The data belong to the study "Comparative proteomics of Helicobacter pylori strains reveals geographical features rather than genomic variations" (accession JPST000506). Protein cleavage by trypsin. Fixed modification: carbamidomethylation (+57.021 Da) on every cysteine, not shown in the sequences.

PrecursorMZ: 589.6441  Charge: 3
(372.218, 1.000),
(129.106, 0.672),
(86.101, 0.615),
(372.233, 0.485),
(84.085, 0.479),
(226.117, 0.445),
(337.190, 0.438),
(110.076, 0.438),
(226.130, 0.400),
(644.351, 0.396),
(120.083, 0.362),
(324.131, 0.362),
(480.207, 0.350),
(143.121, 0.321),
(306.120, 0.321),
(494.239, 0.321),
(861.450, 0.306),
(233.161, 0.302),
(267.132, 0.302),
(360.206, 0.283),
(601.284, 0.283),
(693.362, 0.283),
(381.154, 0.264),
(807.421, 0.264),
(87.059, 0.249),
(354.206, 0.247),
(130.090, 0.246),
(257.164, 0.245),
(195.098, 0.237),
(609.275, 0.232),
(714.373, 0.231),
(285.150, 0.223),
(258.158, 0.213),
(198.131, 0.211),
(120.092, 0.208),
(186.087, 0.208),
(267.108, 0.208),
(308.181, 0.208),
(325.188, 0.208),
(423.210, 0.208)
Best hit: AKGEHGLNVFINDPQK, 90%
Monoisotopic mass: 1765.9111 Da
Mass error: -0.4 ppm
Share of listed intensity explained: 22%
Neutral mass: 1765.910 Da
Residues the ladder does not order: A1-G3, E4-L7, N12-D13, P14-K16
Annotation:
* 372.218 = y3
* 601.284 = y5
* 714.373 = y6
* 861.450 = y7
* 257.164 = b3
* 693.362 = b7
* 807.421 = b8
* 120.083 = immonium F